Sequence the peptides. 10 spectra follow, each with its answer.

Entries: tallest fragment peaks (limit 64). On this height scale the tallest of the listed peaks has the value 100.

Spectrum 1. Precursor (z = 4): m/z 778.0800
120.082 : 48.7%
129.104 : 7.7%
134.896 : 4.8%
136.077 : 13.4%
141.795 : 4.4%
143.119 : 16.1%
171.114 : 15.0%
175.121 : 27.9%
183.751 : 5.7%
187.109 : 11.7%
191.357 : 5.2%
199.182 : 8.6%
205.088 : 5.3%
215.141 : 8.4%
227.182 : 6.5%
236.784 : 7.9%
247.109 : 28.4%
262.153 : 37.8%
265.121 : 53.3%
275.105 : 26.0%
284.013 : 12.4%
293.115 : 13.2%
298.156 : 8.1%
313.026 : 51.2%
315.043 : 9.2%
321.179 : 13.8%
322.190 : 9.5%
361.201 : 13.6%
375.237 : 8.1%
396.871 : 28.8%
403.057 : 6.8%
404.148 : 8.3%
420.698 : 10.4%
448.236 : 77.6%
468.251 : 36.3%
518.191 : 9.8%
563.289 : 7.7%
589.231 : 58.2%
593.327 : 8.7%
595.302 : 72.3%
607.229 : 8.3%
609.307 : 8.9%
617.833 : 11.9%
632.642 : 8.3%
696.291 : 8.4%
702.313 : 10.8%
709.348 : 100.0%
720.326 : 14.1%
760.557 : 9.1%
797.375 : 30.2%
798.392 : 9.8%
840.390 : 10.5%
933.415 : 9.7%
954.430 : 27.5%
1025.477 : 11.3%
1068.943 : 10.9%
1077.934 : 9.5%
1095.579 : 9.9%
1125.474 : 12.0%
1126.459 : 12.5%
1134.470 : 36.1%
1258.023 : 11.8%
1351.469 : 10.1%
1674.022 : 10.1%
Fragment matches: 175.121 -> y1 | 361.201 -> y2 | 448.236 -> y3 | 595.302 -> y4 | 298.156 -> y4 2+ | 709.348 -> y5 | 840.390 -> y6 | 420.698 -> y6 2+ | 954.430 -> y7 | 1258.023 -> b23 2+ | 720.326 -> b14-H2O 2+ | 120.082 -> immonium F
Sequence: (ac)-GGGGGQQRAGDWKC(cam)PNPTC(cam)ENMNFSWR
Reliability: good

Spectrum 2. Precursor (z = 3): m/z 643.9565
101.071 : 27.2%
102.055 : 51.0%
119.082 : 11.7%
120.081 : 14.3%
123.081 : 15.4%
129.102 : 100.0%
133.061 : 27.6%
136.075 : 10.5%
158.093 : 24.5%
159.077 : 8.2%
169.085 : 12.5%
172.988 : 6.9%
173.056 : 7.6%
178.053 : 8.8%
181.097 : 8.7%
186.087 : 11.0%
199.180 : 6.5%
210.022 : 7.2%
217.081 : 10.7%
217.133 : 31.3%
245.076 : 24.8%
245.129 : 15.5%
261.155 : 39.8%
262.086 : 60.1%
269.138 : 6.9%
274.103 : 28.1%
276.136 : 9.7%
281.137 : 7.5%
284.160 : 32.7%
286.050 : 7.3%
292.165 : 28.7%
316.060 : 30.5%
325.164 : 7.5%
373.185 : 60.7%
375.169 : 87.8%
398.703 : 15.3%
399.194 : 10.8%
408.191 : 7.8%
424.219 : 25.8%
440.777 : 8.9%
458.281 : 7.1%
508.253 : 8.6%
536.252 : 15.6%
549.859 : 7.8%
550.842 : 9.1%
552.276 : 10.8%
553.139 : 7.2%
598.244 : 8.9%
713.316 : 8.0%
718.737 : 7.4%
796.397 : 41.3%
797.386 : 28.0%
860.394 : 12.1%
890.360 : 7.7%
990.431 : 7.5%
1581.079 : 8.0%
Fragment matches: 133.061 -> y1 | 261.155 -> y2 | 424.219 -> y3 | 552.276 -> y4 | 796.397 -> y6 | 398.703 -> y6 2+ | 262.086 -> b2 | 375.169 -> b3 | 274.103 -> int(TGD) | 373.185 -> int(PFQ) | 536.252 -> int(PFQY) | 101.071 -> immonium Q | 102.055 -> immonium E | 120.081 -> immonium F | 136.075 -> immonium Y
Sequence: TC(cam)LLN(deam)ETGDEPFQYKN
Reliability: good

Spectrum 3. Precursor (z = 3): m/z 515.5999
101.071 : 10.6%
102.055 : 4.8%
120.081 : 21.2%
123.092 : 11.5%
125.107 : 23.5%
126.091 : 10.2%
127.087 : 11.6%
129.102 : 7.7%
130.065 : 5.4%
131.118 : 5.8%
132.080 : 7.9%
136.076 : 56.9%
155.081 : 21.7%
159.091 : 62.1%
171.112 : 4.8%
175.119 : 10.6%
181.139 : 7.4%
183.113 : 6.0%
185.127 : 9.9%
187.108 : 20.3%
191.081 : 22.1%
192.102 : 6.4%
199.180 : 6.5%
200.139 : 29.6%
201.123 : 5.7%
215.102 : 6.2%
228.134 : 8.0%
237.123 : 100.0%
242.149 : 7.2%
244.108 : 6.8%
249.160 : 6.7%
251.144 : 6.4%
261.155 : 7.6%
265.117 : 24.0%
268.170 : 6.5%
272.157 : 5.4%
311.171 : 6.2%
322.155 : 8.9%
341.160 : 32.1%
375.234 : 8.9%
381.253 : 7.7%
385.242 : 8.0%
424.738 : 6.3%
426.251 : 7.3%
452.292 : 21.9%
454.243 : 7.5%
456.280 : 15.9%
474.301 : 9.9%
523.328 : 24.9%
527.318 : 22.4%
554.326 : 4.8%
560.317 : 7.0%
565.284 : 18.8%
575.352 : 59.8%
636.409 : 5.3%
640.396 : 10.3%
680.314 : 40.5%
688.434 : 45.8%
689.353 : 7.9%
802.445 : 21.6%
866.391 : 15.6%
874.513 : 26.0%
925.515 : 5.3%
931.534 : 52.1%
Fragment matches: 175.119 -> y1 | 375.234 -> y3 | 474.301 -> y4 | 575.352 -> y5 | 688.434 -> y6 | 874.513 -> y7 | 931.534 -> y8 | 341.160 -> int(PGW) | 454.243 -> int(PGWL) | 159.091 -> immonium W
Sequence: (ac)-C(cam)TGRPGWLTVSLR
Reliability: good

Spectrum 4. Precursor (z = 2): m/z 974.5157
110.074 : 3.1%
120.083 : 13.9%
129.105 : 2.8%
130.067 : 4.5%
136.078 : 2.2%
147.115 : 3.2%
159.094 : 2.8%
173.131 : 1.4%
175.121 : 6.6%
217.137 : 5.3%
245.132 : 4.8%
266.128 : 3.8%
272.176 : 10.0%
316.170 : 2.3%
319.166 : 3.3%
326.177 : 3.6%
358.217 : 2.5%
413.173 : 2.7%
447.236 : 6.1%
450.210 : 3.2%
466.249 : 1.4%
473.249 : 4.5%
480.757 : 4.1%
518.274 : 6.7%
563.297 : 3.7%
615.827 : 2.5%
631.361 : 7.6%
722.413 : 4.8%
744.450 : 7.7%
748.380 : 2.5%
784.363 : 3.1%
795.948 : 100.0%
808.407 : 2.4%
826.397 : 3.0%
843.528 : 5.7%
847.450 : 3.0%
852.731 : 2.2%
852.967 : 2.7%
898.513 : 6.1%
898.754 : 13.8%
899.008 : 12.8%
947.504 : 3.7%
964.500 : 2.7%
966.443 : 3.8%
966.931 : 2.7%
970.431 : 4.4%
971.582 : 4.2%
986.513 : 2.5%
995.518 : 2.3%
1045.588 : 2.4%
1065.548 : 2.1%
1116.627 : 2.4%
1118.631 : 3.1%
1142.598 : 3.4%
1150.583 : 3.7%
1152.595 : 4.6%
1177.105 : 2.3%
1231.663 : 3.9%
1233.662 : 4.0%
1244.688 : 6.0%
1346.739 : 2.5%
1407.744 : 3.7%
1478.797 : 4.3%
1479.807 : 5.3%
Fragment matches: 175.121 -> y1 | 447.236 -> y4 | 518.274 -> y5 | 631.361 -> y6 | 744.450 -> y7 | 843.528 -> y8 | 971.582 -> y9 | 1118.631 -> y10 | 1233.662 -> y11 | 1346.739 -> y12 | 722.413 -> y13 2+ | 795.948 -> y14 2+ | 217.137 -> int(FP-CO) | 245.132 -> int(FP) | 326.177 -> int(PLD) | 358.217 -> int(FPL) | 473.249 -> int(FPLD) | 120.083 -> immonium F
Sequence: (carb)-DAKFPLDFQVILAGSQR
Reliability: good

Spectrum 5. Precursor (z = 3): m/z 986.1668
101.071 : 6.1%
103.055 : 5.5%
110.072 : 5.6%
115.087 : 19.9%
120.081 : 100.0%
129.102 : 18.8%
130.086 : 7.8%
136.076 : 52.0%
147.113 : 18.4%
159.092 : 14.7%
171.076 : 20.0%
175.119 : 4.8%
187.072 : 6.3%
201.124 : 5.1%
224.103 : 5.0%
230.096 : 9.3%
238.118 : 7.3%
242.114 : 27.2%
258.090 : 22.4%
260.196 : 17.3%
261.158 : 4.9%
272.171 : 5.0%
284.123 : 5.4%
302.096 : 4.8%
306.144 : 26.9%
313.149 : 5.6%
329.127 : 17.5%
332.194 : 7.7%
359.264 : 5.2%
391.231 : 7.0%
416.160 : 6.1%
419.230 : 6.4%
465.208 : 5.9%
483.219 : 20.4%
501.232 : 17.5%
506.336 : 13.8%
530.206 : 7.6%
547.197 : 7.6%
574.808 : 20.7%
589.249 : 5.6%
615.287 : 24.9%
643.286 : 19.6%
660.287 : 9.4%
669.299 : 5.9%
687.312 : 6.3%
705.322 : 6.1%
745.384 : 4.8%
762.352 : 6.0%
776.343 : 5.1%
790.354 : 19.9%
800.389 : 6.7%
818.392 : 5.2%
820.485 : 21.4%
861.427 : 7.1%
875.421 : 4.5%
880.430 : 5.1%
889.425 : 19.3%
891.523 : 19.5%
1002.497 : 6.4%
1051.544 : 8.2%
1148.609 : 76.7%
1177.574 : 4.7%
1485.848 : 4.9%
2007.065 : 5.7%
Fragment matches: 147.113 -> y1 | 260.196 -> y2 | 359.264 -> y3 | 506.336 -> y4 | 820.485 -> y8 | 891.523 -> y9 | 1051.544 -> y10 | 1148.609 -> y11 | 574.808 -> y11 2+ | 705.322 -> b7 | 818.392 -> b8 | 129.102 -> y1-H2O | 130.086 -> y1-NH3 | 171.076 -> b2-H2O | 242.114 -> b3-H2O | 501.232 -> b6-H2O | 687.312 -> b7-H2O | 800.389 -> b8-H2O | 187.072 -> int(GE) | 201.124 -> int(LS) | 230.096 -> int(PC(cam)-CO) | 258.090 -> int(PC(cam)) | 261.158 -> int(LF) | 302.096 -> int(DGE) | 329.127 -> int(PC(cam)A) | 332.194 -> int(ALF) | 416.160 -> int(PC(cam)AS) | 120.081 -> immonium F | 159.092 -> immonium W
Sequence: STASTAWLSSDGEALFALPC(cam)ASGGIFVLK
Reliability: good

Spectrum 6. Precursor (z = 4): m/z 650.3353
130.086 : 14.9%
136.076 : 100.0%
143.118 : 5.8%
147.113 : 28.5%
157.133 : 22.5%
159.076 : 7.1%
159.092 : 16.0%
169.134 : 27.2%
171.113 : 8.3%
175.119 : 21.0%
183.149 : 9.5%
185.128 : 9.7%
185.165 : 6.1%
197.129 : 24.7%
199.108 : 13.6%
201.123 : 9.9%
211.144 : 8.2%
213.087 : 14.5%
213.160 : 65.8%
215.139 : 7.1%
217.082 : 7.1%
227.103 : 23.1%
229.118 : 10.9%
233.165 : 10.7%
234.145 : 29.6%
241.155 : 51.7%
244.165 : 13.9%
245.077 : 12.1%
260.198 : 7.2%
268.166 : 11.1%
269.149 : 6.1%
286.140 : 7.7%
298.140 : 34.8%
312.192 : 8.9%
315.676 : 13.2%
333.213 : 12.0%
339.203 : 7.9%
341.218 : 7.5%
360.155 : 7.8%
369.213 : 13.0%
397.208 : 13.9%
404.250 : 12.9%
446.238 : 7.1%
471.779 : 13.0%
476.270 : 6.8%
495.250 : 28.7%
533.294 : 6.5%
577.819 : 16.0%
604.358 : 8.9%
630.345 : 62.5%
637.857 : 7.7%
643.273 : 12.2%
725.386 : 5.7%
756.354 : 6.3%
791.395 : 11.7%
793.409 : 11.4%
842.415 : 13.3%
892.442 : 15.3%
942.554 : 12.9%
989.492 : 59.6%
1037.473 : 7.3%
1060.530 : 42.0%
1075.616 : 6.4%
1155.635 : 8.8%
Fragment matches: 147.113 -> y1 | 234.145 -> y2 | 333.213 -> y3 | 404.250 -> y4 | 533.294 -> y5 | 630.345 -> y6 | 315.676 -> y6 2+ | 793.409 -> y7 | 397.208 -> y7 2+ | 1037.473 -> y9 | 185.128 -> b2 | 604.358 -> b6 | 942.554 -> b9 | 471.779 -> b9 2+ | 577.819 -> b11 2+ | 130.086 -> y1-NH3 | 197.129 -> b4-NH3 2+ | 157.133 -> a2 | 143.118 -> int(AV-CO) | 171.113 -> int(AV) | 183.149 -> int(PL-CO) | 199.108 -> int(PE-CO) | 201.123 -> int(LD-CO) | 211.144 -> int(PL) | 213.087 -> int(PD) | 217.082 -> int(DE-CO) | 227.103 -> int(PE) | 229.118 -> int(LD) | 245.077 -> int(DE) | 298.140 -> int(PEA) | 339.203 -> int(PLQ) | 360.155 -> int(PDF) | 136.076 -> immonium Y
Sequence: AIKPGHPLQPDFFLDEYPEAVSK
Reliability: firm

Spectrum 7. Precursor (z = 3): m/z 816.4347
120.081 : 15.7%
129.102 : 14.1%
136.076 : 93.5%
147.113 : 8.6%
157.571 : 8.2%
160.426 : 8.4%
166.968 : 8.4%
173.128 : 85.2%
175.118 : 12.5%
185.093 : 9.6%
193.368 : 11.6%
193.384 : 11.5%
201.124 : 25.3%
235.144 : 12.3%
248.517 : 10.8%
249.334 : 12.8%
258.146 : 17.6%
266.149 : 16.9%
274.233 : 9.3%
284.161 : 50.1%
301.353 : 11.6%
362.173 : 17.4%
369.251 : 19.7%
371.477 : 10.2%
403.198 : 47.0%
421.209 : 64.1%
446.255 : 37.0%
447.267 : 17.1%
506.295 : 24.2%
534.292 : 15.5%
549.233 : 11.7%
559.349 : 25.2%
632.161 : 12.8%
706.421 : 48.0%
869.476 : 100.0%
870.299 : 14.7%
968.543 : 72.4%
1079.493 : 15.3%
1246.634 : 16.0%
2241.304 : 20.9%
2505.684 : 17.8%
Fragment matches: 147.113 -> y1 | 446.255 -> y4 | 559.349 -> y5 | 706.421 -> y6 | 869.476 -> y7 | 968.543 -> y8 | 201.124 -> b2 | 421.209 -> b4 | 534.292 -> b5 | 129.102 -> y1-H2O | 258.146 -> y2-H2O | 403.198 -> b4-H2O | 173.128 -> a2 | 506.295 -> a5 | 185.093 -> int(PS) | 266.149 -> int(PSV-H2O) | 284.161 -> int(PSV) | 120.081 -> immonium F | 136.076 -> immonium Y
Sequence: SIYGIPSVINSANYVYFLGLEK
Reliability: good

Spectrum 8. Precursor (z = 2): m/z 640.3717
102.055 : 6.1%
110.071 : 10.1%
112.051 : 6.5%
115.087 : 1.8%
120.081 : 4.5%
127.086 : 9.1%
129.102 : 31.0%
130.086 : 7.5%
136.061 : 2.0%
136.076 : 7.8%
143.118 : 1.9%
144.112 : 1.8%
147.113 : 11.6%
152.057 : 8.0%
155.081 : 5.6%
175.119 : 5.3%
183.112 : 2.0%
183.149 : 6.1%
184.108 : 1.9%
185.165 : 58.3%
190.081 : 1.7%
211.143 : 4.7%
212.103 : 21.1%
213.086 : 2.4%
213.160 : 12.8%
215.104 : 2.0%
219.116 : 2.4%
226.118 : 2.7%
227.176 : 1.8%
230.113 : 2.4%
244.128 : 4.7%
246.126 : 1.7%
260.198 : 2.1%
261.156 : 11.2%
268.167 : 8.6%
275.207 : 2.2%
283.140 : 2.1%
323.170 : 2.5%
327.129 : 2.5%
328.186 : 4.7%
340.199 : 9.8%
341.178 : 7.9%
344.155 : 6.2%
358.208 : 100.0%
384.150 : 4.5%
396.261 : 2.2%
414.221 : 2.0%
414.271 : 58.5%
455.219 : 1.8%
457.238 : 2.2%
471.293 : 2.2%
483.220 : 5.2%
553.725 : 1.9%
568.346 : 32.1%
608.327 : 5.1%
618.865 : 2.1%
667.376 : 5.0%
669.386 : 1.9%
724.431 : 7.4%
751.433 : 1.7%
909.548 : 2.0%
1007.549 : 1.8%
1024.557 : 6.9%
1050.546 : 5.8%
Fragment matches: 147.113 -> y1 | 261.156 -> y2 | 358.208 -> y3 | 471.293 -> y4 | 568.346 -> y5 | 724.431 -> y7 | 909.548 -> y9 | 130.086 -> y1-NH3 | 244.128 -> y2-NH3 | 340.199 -> y3-H2O | 341.178 -> y3-NH3 | 1007.549 -> y10-NH3 | 129.102 -> a1
Sequence: (carb)-LVDGKGVPIPNK
Reliability: good

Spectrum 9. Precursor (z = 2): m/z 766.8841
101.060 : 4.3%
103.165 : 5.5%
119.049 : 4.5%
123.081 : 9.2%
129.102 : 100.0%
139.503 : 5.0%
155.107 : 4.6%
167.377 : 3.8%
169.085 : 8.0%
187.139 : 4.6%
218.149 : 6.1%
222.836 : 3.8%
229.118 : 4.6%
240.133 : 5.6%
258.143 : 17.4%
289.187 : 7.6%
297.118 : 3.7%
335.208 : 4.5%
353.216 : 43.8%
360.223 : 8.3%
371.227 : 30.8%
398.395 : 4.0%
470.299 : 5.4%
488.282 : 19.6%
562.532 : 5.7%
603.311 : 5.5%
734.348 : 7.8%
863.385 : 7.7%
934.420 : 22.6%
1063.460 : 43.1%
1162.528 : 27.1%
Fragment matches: 218.149 -> y2 | 289.187 -> y3 | 360.223 -> y4 | 488.282 -> y6 | 603.311 -> y7 | 734.348 -> y8 | 863.385 -> y9 | 934.420 -> y10 | 1063.460 -> y11 | 1162.528 -> y12 | 258.143 -> b2 | 371.227 -> b3 | 470.299 -> b4 | 129.102 -> y1-H2O | 240.133 -> b2-H2O | 353.216 -> b3-H2O | 229.118 -> int(VE)
Sequence: (ac)-SKLVEAEMDGAAAAK
Reliability: firm

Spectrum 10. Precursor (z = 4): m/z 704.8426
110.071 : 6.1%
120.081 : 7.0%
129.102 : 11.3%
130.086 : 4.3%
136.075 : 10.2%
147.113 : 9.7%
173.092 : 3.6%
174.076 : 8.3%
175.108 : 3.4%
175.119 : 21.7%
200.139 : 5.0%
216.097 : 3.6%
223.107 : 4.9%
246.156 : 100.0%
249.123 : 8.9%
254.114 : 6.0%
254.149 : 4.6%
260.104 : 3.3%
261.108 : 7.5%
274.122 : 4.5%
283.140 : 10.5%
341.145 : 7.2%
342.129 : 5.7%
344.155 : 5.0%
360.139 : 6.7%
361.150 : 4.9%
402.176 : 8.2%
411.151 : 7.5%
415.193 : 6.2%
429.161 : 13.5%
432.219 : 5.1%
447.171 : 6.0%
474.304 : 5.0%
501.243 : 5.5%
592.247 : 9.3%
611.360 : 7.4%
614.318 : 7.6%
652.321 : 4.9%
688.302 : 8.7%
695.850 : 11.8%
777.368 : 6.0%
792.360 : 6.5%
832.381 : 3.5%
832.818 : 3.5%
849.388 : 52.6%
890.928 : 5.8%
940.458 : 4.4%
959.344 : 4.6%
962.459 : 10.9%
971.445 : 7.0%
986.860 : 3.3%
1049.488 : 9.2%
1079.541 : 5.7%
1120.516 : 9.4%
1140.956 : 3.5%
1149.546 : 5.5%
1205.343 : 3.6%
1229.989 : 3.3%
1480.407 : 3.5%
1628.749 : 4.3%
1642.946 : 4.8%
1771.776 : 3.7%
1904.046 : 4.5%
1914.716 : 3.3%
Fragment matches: 175.119 -> y1 | 246.156 -> y2 | 432.219 -> y4 | 592.247 -> y5 | 792.360 -> y7 | 849.388 -> y8 | 962.459 -> y9 | 344.155 -> y3-NH3 | 415.193 -> y4-NH3 | 688.302 -> y6-NH3 | 216.097 -> int(QS) | 274.122 -> int(LC(cam)) | 120.081 -> immonium F
Sequence: TWTTC(cam)QSIAFPSKTSASIGSLC(cam)ADAR
Reliability: good

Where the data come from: The sample was taken from Homo sapiens. Peptides were fragmented with HCD.